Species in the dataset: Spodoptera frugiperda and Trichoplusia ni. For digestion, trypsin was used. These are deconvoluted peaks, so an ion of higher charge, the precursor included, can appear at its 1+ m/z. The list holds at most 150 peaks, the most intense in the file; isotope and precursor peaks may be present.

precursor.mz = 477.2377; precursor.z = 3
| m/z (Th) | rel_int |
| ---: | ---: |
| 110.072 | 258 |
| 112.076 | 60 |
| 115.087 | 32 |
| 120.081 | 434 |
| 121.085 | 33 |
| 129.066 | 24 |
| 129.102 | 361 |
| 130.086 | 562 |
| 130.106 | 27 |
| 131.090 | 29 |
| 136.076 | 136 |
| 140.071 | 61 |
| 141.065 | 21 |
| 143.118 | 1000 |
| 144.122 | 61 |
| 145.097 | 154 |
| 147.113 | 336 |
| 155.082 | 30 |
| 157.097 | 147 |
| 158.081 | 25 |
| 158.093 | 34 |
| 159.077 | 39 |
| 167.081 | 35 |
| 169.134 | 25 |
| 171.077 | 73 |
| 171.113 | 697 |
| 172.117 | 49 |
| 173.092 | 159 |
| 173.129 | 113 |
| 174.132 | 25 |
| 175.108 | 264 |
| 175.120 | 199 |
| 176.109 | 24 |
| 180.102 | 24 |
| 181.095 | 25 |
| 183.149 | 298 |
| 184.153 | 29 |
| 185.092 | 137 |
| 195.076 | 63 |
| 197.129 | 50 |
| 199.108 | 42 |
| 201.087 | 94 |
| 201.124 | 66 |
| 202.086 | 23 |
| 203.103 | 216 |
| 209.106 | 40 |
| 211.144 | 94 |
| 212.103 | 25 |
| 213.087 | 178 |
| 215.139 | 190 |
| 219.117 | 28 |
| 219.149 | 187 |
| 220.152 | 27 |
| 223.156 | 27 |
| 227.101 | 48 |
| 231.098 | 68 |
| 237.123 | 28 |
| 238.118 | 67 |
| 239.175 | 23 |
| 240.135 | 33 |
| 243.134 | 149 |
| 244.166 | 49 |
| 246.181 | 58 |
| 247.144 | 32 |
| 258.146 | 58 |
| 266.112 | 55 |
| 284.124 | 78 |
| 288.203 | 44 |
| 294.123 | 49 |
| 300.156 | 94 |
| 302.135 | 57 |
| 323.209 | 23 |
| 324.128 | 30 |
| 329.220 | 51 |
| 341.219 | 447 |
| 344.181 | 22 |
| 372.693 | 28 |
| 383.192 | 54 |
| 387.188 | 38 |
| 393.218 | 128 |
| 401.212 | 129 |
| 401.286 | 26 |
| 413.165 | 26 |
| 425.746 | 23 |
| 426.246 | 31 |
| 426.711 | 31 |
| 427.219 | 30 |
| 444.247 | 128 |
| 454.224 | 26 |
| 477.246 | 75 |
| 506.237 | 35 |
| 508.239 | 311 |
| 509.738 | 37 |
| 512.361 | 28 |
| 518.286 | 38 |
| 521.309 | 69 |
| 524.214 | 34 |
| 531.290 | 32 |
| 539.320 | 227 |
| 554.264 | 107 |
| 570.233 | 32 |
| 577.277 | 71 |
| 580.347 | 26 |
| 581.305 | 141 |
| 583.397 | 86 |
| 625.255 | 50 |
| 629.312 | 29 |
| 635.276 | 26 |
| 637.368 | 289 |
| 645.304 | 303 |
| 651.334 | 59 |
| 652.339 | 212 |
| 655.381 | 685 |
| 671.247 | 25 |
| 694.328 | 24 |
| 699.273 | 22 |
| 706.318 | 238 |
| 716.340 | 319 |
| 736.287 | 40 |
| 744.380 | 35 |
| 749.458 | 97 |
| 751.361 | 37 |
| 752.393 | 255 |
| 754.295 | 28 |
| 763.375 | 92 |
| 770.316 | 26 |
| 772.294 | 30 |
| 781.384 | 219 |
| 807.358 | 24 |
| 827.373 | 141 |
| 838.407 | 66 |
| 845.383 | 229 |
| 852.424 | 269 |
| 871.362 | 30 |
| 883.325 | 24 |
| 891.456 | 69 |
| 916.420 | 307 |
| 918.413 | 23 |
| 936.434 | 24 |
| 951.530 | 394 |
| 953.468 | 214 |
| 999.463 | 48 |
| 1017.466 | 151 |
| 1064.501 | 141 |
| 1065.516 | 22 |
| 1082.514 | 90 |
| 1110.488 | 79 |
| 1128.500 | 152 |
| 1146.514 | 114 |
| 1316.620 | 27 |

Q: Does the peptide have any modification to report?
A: The answer is yes: oxidation on M11.

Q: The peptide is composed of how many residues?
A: 13 residues long.

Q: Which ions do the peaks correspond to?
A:
147.113  y1
246.181  y2
393.218  y3
508.239  y4
645.304  y5
716.340  y6
845.383  y7
916.420  y8
1017.466  y9
1146.514  y10
1316.620  y12
171.113  b2
129.102  y1-H2O
130.086  y1-NH3
329.220  y3-CH4SO
444.247  y4-CH4SO
581.305  y5-CH4SO
652.339  y6-CH4SO
781.384  y7-CH4SO
827.373  y7-H2O
852.424  y8-CH4SO
953.468  y9-CH4SO
999.463  y9-H2O
1082.514  y10-CH4SO
1128.500  y10-H2O
143.118  a2
284.124  int. ETA-H2O
300.156  int. GLE
302.135  int. ETA
324.128  int. AHD
344.181  int. LET
110.072  H immonium
130.106  y1-H2O 13C
131.090  y1-NH3 13C
144.122  a2 13C
172.117  b2 13C

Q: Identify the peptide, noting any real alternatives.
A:
#1 IGLETAEAHDM[Oxidation]VK: high, 99%